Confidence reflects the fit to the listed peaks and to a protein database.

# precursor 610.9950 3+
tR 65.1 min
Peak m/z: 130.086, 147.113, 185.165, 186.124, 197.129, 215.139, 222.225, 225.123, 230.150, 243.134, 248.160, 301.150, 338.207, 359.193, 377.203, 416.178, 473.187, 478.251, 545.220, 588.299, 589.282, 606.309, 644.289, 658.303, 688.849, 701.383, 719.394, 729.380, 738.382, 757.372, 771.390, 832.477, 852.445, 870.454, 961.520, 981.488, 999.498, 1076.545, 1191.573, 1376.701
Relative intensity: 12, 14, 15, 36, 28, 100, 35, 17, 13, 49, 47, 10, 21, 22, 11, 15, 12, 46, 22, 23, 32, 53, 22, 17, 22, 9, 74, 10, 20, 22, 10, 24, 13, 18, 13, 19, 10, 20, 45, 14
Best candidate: ELIVGKDDELLQTETK
Match confidence: high
Elemental formula: C79H135N19O30
Precursor error: +0.5 ppm
Matched intensity: 83%
Cleavages seen: 13 of 15
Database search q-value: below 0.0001
Organism: Cajanus cajan
Matched peaks:
- y1, 147.11
- y2, 248.16
- y3, 377.20
- y4, 478.25
- y5, 606.31
- y6, 719.39
- y7, 832.48
- y8, 961.52
- y9, 1076.55
- y10, 1191.57
- y12, 1376.70
- y12^2, 688.85
- y13^2, 738.38
- b2, 243.13
- b8, 870.45
- b9, 999.50
- y1-NH3, 130.09
- y2-H2O, 230.15
- y3-H2O, 359.19
- y5-H2O, 588.30
- y5-NH3, 589.28
- y6-H2O, 701.38
- y13-H2O^2, 729.38
- b2-H2O, 225.12
- b3-H2O, 338.21
- b8-H2O, 852.45
- b9-H2O, 981.49
- a2, 215.14
- int. GK, 186.12
- int. GKD, 301.15
- int. GKDD, 416.18
- int. DDEL, 473.19

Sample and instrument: Source species: Cajanus cajan. Sample details: material: leaf. Proteolytic enzyme: trypsin. Instrument used: Q Exactive HF.